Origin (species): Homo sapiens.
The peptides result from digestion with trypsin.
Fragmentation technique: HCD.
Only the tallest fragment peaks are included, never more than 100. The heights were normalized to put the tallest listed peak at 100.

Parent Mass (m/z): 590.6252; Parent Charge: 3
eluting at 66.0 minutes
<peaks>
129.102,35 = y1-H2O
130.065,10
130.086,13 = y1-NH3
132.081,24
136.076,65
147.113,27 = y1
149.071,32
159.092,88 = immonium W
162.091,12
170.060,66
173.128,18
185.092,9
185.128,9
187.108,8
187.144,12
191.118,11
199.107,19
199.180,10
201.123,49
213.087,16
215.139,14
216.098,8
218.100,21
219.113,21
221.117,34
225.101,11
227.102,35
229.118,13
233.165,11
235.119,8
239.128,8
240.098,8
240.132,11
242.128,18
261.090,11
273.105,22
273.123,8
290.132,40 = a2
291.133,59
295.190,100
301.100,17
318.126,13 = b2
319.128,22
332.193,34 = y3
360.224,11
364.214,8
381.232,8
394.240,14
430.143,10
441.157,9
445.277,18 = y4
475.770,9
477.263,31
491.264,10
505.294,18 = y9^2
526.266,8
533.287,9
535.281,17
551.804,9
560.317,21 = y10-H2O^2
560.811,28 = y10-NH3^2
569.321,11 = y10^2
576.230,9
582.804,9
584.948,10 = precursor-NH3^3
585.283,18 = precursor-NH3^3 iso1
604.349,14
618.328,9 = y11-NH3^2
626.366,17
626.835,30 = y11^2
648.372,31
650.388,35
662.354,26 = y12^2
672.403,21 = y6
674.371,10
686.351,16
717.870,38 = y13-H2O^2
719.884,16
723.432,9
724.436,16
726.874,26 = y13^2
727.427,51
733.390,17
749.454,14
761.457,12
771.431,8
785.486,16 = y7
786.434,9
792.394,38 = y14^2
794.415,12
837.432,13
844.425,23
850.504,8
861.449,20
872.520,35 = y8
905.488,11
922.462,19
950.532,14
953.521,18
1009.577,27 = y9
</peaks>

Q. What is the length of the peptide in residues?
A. It has 15 residues.

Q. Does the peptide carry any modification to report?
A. Yes, record deamidation on N5.

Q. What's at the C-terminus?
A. Lysine, i.e. K.

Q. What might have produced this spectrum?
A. WMEAN(deam)QHSLNILGQK
Confidence: strong, 90%
Runners-up: WMEANQ(deam)HSLNILGQK, very weak, 10%

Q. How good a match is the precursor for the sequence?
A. The theoretical value, m/z 590.6262, yields a relative error of -1.6 ppm.

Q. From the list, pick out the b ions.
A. b2.

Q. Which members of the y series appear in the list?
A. y1, y3, y4, y6, y7, y8, y9, y10, y11, y12, y13 and y14.

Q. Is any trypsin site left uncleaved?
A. No missed cleavages.